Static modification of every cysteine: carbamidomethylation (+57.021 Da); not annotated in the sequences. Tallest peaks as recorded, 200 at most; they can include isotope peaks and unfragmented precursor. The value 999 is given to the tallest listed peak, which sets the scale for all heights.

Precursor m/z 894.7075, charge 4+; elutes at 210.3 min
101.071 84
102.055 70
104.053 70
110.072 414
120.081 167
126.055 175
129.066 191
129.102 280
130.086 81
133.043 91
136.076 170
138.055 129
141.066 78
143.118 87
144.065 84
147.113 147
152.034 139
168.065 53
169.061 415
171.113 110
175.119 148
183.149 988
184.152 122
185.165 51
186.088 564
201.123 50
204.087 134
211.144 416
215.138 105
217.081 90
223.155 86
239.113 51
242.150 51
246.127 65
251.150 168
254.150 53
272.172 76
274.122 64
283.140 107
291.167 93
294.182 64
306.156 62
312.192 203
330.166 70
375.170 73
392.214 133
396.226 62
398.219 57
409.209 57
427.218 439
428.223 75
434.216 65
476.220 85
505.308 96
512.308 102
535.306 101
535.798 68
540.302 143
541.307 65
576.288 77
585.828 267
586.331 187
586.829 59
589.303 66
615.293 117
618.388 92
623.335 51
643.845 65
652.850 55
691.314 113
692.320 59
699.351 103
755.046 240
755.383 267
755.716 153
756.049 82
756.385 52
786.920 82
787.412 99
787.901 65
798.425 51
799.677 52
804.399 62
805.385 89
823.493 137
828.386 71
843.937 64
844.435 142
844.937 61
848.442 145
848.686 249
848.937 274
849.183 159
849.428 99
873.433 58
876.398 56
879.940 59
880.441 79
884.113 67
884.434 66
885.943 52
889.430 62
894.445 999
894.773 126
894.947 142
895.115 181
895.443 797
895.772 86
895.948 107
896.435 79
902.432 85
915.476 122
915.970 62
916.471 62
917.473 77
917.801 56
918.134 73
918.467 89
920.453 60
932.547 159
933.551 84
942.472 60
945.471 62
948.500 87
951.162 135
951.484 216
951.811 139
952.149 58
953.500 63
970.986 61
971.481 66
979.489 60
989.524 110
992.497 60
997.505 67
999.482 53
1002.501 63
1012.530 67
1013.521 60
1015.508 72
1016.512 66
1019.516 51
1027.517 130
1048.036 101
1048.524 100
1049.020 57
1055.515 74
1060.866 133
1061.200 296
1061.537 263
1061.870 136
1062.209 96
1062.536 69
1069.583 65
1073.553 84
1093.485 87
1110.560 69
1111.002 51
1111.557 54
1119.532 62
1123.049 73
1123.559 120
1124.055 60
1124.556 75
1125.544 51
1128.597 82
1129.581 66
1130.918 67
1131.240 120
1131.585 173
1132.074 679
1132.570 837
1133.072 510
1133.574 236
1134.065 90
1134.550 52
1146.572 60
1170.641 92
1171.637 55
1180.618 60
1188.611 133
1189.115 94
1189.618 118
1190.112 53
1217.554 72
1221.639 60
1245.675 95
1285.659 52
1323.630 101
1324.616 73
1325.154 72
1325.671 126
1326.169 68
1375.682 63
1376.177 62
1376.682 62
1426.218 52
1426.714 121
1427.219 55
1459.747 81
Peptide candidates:
  GQPITDITTCLIPAHQAADLSSN[Deamidated]THSQVLLTGSK (0.99)
Error: +2.0 ppm
Share of listed intensity explained: 50%
Bond coverage: 24 of 33
Precursor neutral mass: 3574.801 Da
Residues whose order the peaks leave open: G1-Q2, T5-I7, C10-L11, P13-A14, S26-V28, G32-S33
Labelled peaks: y1 at 147.113, y3 at 291.167, y4 at 392.214, y5 at 505.308, y6 at 618.388, y9 at 932.547, y10^2 at 535.306, y11 at 1170.641, y11^2 at 585.828, y12 at 1285.659, y14 at 1459.747, y15^2 at 786.920, y16^2 at 844.435, y17^2 at 879.940, y18^2 at 915.476, y19^2 at 979.489, y20^2 at 1048.036, y22^2 at 1132.074, y22^3 at 755.046, y23^2 at 1188.611, y25^2 at 1325.154, y26^2 at 1375.682, y26^3 at 917.473, y27^2 at 1426.218, y27^3 at 951.162, y30^3 at 1060.866, y32^3 at 1130.918, y32^4 at 848.442, b2 at 186.088, b3 at 283.140, b4 at 396.226, b19^2 at 1002.501, y1-H2O at 129.102, y1-NH3 at 130.086, y19-NH3^2 at 970.986, y22-H2O^2 at 1123.049, y22-NH3^2 at 1123.559, b2-NH3 at 169.061, internal PIT-H2O at 294.182, internal PAH at 306.156, internal PIT at 312.192, internal ITD at 330.166, internal TCL at 375.170, internal PITD at 427.218, internal PAHQ at 434.216, internal ITTC at 476.220, internal PITDI at 540.302, internal PAHQAA at 576.288, Q immonium at 101.071, H immonium at 110.072, C(cam) immonium at 133.043, internal PITD 13C at 428.223, internal PITDI 13C at 541.307, y11^2 13C at 586.331, y11^2 13C2 at 586.829, y22^3 13C at 755.383, y22^3 13C2 at 755.716, y22^3 13C3 at 756.049, y16^2 13C at 844.937, y32^4 13C at 848.686, y32^4 13C2 at 848.937, y32^4 13C3 at 849.183, y17^2 13C at 880.441, y18^2 13C at 915.970, y18^2 13C2 at 916.471, y26^3 13C at 917.801, y26^3 13C2 at 918.134, y26^3 13C3 at 918.467, y9 13C at 933.551, y19-NH3^2 13C at 971.481, y30^3 13C at 1061.200, y30^3 13C2 at 1061.537, y30^3 13C3 at 1061.870, y22-NH3^2 13C at 1124.055, y22-NH3^2 13C2 at 1124.556, y22^2 13C at 1132.570, y22^2 13C2 at 1133.072, y22^2 13C3 at 1133.574, y11 13C at 1171.637, y23^2 13C at 1189.115, y23^2 13C2 at 1189.618, y23^2 13C3 at 1190.112, y26^2 13C at 1376.177, y26^2 13C2 at 1376.682, y27^2 13C at 1426.714, y27^2 13C2 at 1427.219

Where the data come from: Organism: Homo sapiens. The sample: material: ejaculated spermatozoa. Peptides were generated by digestion with trypsin. Fragment ions were generated by HCD.